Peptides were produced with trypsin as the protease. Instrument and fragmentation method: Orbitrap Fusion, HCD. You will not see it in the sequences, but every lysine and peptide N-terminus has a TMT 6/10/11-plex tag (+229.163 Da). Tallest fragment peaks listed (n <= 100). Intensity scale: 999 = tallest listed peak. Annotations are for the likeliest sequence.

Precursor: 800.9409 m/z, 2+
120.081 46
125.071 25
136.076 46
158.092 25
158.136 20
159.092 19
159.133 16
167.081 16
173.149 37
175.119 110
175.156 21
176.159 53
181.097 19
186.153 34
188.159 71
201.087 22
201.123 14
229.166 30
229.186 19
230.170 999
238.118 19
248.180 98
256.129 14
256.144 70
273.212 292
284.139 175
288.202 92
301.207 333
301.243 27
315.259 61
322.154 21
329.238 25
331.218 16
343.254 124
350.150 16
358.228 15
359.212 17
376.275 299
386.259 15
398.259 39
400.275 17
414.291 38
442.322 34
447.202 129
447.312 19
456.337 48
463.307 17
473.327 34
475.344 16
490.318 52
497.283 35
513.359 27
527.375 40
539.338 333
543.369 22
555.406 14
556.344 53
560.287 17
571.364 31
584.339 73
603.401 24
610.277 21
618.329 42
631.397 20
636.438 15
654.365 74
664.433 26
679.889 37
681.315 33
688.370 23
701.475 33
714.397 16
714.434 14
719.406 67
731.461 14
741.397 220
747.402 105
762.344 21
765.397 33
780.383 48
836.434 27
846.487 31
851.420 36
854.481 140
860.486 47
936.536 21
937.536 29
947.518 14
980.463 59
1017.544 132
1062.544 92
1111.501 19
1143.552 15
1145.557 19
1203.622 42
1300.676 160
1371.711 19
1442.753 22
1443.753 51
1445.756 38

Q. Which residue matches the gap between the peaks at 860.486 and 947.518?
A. The step is 87.032; serine (S) has residue mass 87.032 and matches it.

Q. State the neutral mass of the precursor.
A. Multiplying (m/z − 1.00728) by 2 gives a neutral mass of 1599.867 Da.

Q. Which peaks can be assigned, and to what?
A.
y(1)	376.275
y(2)	539.338
y(3)	654.365
y(4)	741.397
y(5)	854.481
y(6)	1017.544
y(7)	1203.622
y(8)	1300.676
b(1)	301.207
b(2)	398.259
b(3)	584.339
b(4)	747.402
b(5)	860.486
b(6)	947.518
b(7)	1062.544
a(1)	273.212
a(3)	556.344
a(4)	719.406
internal PWY	447.202
internal PWYI	560.287
internal PWYISD	762.344
immonium Y	136.076
immonium W	159.092
intact tag	230.170

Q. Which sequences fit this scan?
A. APWYISDYK (prob. 0.99)

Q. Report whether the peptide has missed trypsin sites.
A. Count: 0.

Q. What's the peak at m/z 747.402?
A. The annotation at m/z 747.402 is b(4), which stands for the first 4 residues (APWY), charge 1+.

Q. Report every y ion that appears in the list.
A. y1, y2, y3, y4, y5, y6, y7 and y8.